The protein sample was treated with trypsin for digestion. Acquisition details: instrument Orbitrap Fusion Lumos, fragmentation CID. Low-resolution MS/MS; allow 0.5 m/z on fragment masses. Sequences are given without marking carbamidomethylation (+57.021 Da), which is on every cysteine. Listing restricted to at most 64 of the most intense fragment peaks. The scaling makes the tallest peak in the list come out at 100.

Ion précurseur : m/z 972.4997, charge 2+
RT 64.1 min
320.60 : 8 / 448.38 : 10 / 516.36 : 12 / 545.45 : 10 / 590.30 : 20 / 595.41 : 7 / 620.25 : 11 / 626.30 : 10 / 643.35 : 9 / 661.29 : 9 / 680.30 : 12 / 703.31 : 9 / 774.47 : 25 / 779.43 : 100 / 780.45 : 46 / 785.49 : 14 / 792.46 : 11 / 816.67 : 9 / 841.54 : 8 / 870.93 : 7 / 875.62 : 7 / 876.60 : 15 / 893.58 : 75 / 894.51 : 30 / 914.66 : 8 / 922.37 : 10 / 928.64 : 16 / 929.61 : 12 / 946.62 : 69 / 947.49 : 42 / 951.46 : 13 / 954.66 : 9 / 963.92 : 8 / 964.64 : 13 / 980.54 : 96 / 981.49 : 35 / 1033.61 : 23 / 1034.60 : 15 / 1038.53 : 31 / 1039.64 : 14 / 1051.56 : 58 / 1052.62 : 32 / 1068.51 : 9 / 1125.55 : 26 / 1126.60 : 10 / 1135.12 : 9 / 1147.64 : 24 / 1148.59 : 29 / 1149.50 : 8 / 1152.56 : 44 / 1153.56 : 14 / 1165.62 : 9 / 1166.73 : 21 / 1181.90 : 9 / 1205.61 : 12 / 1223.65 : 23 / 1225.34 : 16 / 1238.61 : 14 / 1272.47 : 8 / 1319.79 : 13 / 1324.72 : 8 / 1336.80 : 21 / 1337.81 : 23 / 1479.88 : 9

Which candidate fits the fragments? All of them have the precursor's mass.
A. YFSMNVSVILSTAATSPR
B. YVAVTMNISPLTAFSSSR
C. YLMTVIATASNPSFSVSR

C
Counting the matched b and y ions gives 3 for A, 4 for B and 12 for C.

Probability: 99%
Marked peaks: 448.38 (y4); 590.30 (b5-H2O); 595.41 (y5); 774.47 (b7-H2O); 779.43 (y7); 780.45 (y7 13C); 792.46 (b7); 893.58 (y8 or b8); 946.62 (b9-H2O); 947.49 (b9-H2O 13C); 964.64 (b9); 980.54 (y9); 981.49 (y9 13C); 1033.61 (b10-H2O); 1034.60 (b10-H2O 13C); 1051.56 (y10); 1052.62 (y10 13C); 1147.64 (b11-H2O); 1148.59 (b11-NH3); 1149.50 (b11-NH3 13C); 1152.56 (y11); 1153.56 (y11 13C); 1165.62 (b11); 1205.61 (y12-H2O); 1223.65 (y12); 1336.80 (y13)